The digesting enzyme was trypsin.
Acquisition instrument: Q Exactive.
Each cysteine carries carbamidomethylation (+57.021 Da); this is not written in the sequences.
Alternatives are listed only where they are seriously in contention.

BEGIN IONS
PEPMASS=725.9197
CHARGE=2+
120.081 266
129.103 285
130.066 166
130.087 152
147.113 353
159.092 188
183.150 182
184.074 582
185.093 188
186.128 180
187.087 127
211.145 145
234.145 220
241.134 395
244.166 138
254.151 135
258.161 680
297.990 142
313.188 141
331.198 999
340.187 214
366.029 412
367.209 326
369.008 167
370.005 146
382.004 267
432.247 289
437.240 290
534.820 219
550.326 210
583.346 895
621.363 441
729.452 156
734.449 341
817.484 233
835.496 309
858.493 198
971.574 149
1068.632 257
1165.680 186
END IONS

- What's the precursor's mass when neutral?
  Mass (neutral) 1449.825 Da, computed as (m/z − 1.00728) × 2.

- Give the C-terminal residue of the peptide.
  Lysine, written K.

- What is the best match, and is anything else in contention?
  #1 WVPPLELAITPSK [very high]

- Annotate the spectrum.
  129.103 -> y1-H2O+; 130.087 -> y1-NH3+; 147.113 -> y1+; 159.092 -> W immonium; 183.150 -> int PL-CO; 185.093 -> int PS; 211.145 -> int PL; 234.145 -> y2+; 258.161 -> a2+; 313.188 -> y3-H2O+; 331.198 -> y3+; 340.187 -> int PLE; 432.247 -> y4+; 437.240 -> int PPLE; 534.820 -> y10++; 550.326 -> int PPLEL; 583.346 -> y11++; 621.363 -> int PPLELA; 729.452 -> y7+; 858.493 -> y8+; 971.574 -> y9+; 1068.632 -> y10+; 1165.680 -> y11+

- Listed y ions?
  y1, y2, y3, y4, y7, y8, y9, y10 and y11.

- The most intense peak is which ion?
  The peak at m/z 331.198 is y3+: the last 3 residues (PSK), charge 1+.

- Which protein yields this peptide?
  Kinesin heavy chain (kin, P48467), residues 384 to 396.